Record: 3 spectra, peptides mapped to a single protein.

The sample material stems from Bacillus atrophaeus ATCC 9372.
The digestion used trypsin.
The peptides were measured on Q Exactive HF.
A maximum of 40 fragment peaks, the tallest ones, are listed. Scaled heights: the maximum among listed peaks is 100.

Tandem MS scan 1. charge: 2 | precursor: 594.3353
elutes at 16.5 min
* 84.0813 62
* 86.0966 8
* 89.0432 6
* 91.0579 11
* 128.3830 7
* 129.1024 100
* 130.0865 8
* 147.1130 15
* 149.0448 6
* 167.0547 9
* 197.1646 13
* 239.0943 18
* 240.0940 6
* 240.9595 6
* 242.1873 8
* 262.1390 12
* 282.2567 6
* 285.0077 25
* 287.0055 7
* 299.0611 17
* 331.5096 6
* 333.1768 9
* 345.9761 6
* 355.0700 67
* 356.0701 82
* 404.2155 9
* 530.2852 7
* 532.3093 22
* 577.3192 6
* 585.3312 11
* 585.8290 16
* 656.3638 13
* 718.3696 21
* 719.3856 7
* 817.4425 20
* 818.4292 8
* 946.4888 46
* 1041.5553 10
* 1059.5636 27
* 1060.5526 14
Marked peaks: 147.1130 (y1) | 262.1390 (y2) | 333.1768 (y3) | 404.2155 (y4) | 532.3093 (y5) | 718.3696 (y7) | 817.4425 (y8) | 946.4888 (y9) | 1059.5636 (y10) | 530.2852 (y10^2) | 242.1873 (b2) | 656.3638 (b6) | 1041.5553 (b10) | 129.1024 (y1-H2O) | 130.0865 (y1-NH3) | 585.3312 (precursor-H2O^2) | 585.8290 (precursor-NH3^2) | 84.0813 (Imm-K-NH3) | 86.0966 (Imm-L/I)
Best candidate: KLEVADKAADK
Certainty: 99%

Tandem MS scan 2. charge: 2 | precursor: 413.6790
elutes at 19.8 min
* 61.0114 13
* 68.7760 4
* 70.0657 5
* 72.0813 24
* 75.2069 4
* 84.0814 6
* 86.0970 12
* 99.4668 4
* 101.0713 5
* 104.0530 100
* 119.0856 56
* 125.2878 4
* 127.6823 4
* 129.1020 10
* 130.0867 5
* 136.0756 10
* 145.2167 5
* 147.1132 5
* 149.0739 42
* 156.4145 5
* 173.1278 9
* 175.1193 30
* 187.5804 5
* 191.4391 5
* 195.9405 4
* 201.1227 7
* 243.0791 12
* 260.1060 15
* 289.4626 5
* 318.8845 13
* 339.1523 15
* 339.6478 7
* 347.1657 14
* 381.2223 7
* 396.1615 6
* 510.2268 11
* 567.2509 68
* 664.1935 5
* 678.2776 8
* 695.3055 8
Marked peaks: 175.1193 (y1) | 347.1657 (y3) | 510.2268 (y4) | 567.2509 (y5) | 695.3055 (y6) | 260.1060 (b2) | 678.2776 (y6-NH3) | 339.1523 (y6-H2O^2) | 339.6478 (y6-NH3^2) | 243.0791 (b2-NH3) | 101.0713 (Imm-Q) | 104.0530 (Imm-M) | 136.0756 (Imm-Y)
Best candidate: MQGYGDR
Certainty: 99%

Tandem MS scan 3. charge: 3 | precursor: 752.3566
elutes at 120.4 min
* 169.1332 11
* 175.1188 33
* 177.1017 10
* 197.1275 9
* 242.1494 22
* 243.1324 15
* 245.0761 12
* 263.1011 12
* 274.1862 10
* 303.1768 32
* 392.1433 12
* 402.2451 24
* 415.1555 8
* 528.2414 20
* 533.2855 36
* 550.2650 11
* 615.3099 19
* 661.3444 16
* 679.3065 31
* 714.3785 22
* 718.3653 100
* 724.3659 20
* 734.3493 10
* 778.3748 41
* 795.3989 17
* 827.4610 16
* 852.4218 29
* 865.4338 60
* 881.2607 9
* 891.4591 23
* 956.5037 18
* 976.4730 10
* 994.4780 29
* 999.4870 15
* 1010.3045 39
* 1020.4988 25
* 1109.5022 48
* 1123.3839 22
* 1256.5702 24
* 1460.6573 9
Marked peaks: 175.1188 (y1) | 303.1768 (y2) | 402.2451 (y3) | 533.2855 (y4) | 661.3444 (y5) | 718.3653 (y6) | 865.4338 (y7) | 994.4780 (y8) | 1109.5022 (y9) | 1256.5702 (y10) | 1460.6573 (y12) | 242.1494 (b2) | 528.2414 (b5) | 724.3659 (b7) | 795.3989 (b8) | 852.4218 (b9) | 999.4870 (b10) | 976.4730 (y8-H2O) | 778.3748 (b8-NH3) | 169.1332 (int. PV-CO) | 197.1275 (int. PV) | 245.0761 (int. DE) | 263.1011 (int. FD) | 392.1433 (int. FDE) | 415.1555 (int. QNGD)
Best candidate: IQNGDPVAGFFDEFGQMVQR
Certainty: 99%
Probably mixed in: C[+57.0215]DM[+15.9949]VDDEELLELVEM[+15.9949]EVR/3 at m/z 752.66, with 274.1862 (y2) | 550.2650 (y4) | 679.3065 (y5) | 881.2607 (b7) | 891.4591 (y7) | 1010.3045 (b8) | 1020.4988 (y8) | 1123.3839 (b9)

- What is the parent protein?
  Lipoprotein (BATR1942_02175, A0ABN3Z653).

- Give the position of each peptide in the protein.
  KLEVADKAADK (85-95), MQGYGDR (162-168), IQNGDPVAGFFDEFGQMVQR (169-188).

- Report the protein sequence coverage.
  Covered residues: 38/194 (20%).